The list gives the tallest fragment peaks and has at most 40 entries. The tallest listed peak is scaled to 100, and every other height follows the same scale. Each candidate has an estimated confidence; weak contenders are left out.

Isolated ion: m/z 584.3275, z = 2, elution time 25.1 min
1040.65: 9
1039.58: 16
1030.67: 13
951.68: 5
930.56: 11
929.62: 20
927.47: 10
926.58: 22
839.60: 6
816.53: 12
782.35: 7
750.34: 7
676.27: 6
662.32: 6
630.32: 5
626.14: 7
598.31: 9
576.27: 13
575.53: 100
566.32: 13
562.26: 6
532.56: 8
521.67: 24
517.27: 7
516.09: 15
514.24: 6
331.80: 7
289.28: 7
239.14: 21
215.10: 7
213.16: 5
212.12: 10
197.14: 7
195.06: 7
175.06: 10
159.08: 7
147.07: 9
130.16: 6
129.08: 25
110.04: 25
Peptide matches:
  HTLSVLVENR (prob. 99%)
Modified residues: none
Formula: C50H86N16O16
Monoisotopic mass: 1166.6408 Da
Precursor error: -0.3 ppm
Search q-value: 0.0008
From protein: Acetolactate synthase small subunit (Ccel_3436, B8I1T9)
Organism: Ruminiclostridium cellulolyticum
Observed mass: 1166.640 Da
Order not shown by the fragments: S4-V5, L6-E8
Annotated peaks:
1040.65: 9 <?>
1039.58: 16 <?>
1030.67: 13 <y9+>
951.68: 5 <?>
930.56: 11 <y8+ M+1>
929.62: 20 <y8+>
927.47: 10 <?>
926.58: 22 <?>
839.60: 6 <?>
816.53: 12 <y7+>
782.35: 7 <?>
750.34: 7 <?>
676.27: 6 <?>
662.32: 6 <?>
630.32: 5 <y5+>
626.14: 7 <?>
598.31: 9 <?>
576.27: 13 <?>
575.53: 100 <prec-H2O++>
566.32: 13 <?>
562.26: 6 <?>
532.56: 8 <?>
521.67: 24 <?>
517.27: 7 <?>
516.09: 15 <y9++>
514.24: 6 <?>
331.80: 7 <?>
289.28: 7 <y2+>
239.14: 21 <b2+>
215.10: 7 <?>
213.16: 5 <?>
212.12: 10 <?>
197.14: 7 <?>
195.06: 7 <?>
175.06: 10 <y1+>
159.08: 7 <?>
147.07: 9 <?>
130.16: 6 <?>
129.08: 25 <?>
110.04: 25 <?>

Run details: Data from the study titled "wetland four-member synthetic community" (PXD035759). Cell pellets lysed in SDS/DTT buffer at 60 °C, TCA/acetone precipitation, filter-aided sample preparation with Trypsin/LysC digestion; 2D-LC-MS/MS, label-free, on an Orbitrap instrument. Sample conditions: organism: Ruminiclostridium cellulolyticum + Desulfovibrio vulgaris + Methanospirillum hungatei + Methanosaeta concilii; strain: H10 + Hildenborough + JF-1 + GP6; material: cells (quad-culture cell pellet); medium: modified VM medium with 10 g/L cellulose. enzyme=trypsin. Spectra from LTQ Orbitrap Elite, fragmentation method HCD. Fragment m/z values are accurate only to about 0.5.